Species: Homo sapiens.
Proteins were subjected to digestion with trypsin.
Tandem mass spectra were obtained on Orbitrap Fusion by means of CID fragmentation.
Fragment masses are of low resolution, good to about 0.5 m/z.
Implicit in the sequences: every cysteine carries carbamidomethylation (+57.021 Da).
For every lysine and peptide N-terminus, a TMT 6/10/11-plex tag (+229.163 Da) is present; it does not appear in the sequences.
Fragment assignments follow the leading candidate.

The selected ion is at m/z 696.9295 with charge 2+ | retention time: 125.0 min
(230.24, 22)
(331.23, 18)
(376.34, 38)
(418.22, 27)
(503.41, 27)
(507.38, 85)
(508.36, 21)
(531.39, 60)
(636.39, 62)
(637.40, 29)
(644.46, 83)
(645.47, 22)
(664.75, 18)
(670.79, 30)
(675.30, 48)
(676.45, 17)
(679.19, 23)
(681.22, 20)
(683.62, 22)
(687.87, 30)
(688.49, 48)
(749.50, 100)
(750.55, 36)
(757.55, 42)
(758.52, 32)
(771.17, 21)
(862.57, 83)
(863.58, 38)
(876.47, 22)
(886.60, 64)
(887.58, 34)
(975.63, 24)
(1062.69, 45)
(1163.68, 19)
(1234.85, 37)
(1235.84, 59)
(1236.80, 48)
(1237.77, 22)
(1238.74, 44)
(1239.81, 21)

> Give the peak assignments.
y1 +K 376.34, y2 +M 507.38, y3 +E 636.39, y4 +L 749.50, y5 +I 862.57, y6 +I 975.63, y7 +S 1062.69, b1 +T 331.23, b2 +S 418.22, b3 +I 531.39, b4 +I 644.46, b5 +L 757.55, b6 +E 886.60, a3 503.41, prec-18^2+ 687.87, y2 iso1 508.36, y3 iso1 637.40, b4 iso1 645.47, y4 iso1 750.55, y5 iso1 863.58, b6 iso1 887.58

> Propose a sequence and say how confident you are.
TSIILEMK, probability 99%

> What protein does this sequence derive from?
SH3 domain-binding protein 4 (SH3BP4, Q9P0V3), residues 389 to 396.

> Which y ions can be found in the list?
y1, y2, y3, y4, y5, y6 and y7.

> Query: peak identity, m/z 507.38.
What appears at m/z 507.38 is y2, namely the last 2 residues (MK), charge 1+.